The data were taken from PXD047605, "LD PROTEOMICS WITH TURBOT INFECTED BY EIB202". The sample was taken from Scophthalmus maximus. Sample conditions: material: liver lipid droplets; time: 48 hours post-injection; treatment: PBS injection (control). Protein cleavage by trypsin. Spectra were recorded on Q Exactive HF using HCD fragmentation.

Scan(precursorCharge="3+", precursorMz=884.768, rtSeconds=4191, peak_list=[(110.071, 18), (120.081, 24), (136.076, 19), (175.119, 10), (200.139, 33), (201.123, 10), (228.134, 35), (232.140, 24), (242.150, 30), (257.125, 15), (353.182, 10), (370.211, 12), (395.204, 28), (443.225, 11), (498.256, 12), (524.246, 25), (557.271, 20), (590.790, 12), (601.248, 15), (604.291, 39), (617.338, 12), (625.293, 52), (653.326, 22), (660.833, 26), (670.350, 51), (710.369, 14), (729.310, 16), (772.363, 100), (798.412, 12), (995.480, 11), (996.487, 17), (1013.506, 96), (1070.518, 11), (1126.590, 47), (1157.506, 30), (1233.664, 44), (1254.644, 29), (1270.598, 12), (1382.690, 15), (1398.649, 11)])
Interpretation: NLSQNIQEDDLQQLQLFTEYGR
Estimated probability: 99%
Modifications: none
Formula: C114H178N32O41
Monoisotopic mass: 2651.2827 Da
Matched intensity: 76%
Bonds covered: 16 of 21
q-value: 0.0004
Neutral mass: 2651.282 Da
Peptide ends: one end was not made by the enzyme
What each peak is:
120.081 immonium F
136.076 immonium Y
175.119 y1
200.139 a2
201.123 LS internal
228.134 b2
232.140 y2
242.150 IQ internal
257.125 QQ internal
370.211 LQQ internal
395.204 y3
443.225 b4
498.256 y8-H2O 2+
524.246 y4
557.271 b5
625.293 y5
653.326 b6-NH3
670.350 b6
772.363 y6
798.412 b7
996.487 y8-NH3
1013.506 y8
1126.590 y9
1157.506 b10
1254.644 y10
1270.598 b11
1398.649 b12